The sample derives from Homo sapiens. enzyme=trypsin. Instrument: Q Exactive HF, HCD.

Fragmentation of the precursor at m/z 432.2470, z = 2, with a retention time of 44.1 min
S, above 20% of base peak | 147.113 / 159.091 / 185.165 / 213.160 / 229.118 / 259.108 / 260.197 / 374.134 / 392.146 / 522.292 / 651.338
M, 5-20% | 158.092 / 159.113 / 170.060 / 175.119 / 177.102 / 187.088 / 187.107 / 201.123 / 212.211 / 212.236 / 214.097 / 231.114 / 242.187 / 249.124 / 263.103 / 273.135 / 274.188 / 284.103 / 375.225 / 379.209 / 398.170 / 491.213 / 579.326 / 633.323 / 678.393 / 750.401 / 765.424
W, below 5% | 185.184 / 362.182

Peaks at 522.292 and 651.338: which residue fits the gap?
The spacing of 129.046 matches glutamate (E), whose residue mass is 129.043.

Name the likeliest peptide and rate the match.
LVEFDLK
Match confidence: very strong, 99%
Alternatives: none close

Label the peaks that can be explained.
{"147.113": "y1", "185.165": "a2", "201.123": "VE-CO internal", "213.160": "b2", "229.118": "VE internal", "242.187": "y2-H2O", "260.197": "y2", "263.103": "FD internal", "374.134": "EFD-H2O internal", "375.225": "y3", "392.146": "EFD internal", "491.213": "VEFD internal", "522.292": "y4", "633.323": "y5-H2O", "651.338": "y5", "750.401": "y6"}

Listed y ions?
y1, y2, y3, y4, y5 and y6.

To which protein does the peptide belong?
Phenylalanine--tRNA ligase, mitochondrial (FARS2, O95363), residues 238 to 244.

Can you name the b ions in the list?
b2.

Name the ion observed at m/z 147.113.
m/z 147.113: y1, the last residue (K), charge 1+.